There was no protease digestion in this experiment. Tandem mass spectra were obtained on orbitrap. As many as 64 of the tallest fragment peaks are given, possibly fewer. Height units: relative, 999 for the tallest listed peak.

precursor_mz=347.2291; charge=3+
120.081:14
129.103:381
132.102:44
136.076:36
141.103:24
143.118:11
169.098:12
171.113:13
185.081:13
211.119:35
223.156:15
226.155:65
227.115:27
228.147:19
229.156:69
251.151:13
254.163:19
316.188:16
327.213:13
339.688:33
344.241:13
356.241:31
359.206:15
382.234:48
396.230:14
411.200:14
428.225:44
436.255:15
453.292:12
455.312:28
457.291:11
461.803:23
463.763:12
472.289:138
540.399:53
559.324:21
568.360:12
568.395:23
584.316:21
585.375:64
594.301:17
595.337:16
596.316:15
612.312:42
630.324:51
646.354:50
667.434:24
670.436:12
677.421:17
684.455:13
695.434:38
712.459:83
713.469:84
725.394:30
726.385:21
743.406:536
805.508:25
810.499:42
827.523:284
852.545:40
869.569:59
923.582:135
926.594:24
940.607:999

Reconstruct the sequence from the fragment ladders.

The precursor is at m/z 347.2291, its charge is 3+, and its neutral mass is 1038.665 Da.

The y series goes from the C-terminus, and its starting value is water plus a proton (19.018):
y1 132.102: +113.084 = L/I
y2 229.156: +97.054 = P
y4 472.289: +243.133 = a gap that fits D + K, or R + S (order open)
y5 585.375: +113.086 = L/I
y6 713.469: +128.094 = K
y7 869.569: +156.100 = R
y8 940.607: +71.038 = A
Between the last y ion and the whole peptide (MH+): 99.07 = V

Beginning at a proton (1.007), read the b ions from the N-terminus:
b2 171.113: +170.106 = a gap that fits A + V, or G + L/I (order open)
b3 327.213: +156.100 = R
b4 455.312: +128.099 = K
b5 568.395: +113.083 = L/I

These steps get as far as VARKL[243.133 Da]PL, leaving the gaps open. Any L could be I.

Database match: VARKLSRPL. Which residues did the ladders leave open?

SR weighs 243.133, for the gap of 243.133.
Whole peptide: calculated 1038.666 Da, measured 1038.665.

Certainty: 99%
Peaks accounted for: 132.10 = y1, 229.16 = y2, 472.29 = y4, 585.38 = y5, 713.47 = y6, 869.57 = y7, 940.61 = y8, 171.11 = b2, 327.21 = b3, 455.31 = b4, 568.40 = b5, 852.55 = y7-17, 923.58 = y8-17, 461.80 = y8-18^2, 143.12 = a2, 540.40 = a5, 228.15 = int AR, 254.16 = int RP, 356.24 = int ARK